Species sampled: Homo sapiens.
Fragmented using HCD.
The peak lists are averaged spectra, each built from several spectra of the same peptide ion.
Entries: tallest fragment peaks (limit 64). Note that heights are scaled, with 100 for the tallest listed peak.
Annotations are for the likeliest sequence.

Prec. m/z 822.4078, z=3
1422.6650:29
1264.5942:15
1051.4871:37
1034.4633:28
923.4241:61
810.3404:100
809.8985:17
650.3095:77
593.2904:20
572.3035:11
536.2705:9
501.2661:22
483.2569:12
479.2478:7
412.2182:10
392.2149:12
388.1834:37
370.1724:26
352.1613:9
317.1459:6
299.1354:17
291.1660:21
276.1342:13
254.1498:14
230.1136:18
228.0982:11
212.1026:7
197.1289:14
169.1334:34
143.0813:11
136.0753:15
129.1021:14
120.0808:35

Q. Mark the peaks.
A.
810.3404: y9
650.3095: y8
923.4241: y10
1051.4871: y11
388.1834: b5
120.0808: immonium F
169.1334: int. PV-CO
1422.6650: y16
1034.4633: y11-NH3
370.1724: b5-H2O
501.2661: b6
291.1660: y3
593.2904: y7
230.1136: b3
299.1354: b4-H2O
809.8985: y18++
1264.5942: y14
254.1498: int. PVG
129.1021: y1-H2O
197.1289: int. PV
276.1342: int. FQ
483.2569: b6-H2O
392.2149: y4
572.3035: b7
143.0813: b2
412.2182: int. PVGTG
536.2705: y6
479.2478: y5
212.1026: b3-H2O
317.1459: b4

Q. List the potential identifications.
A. AASSAIAFQPVGTGGVQLC(cam)GGGSTGSK
Certainty: firm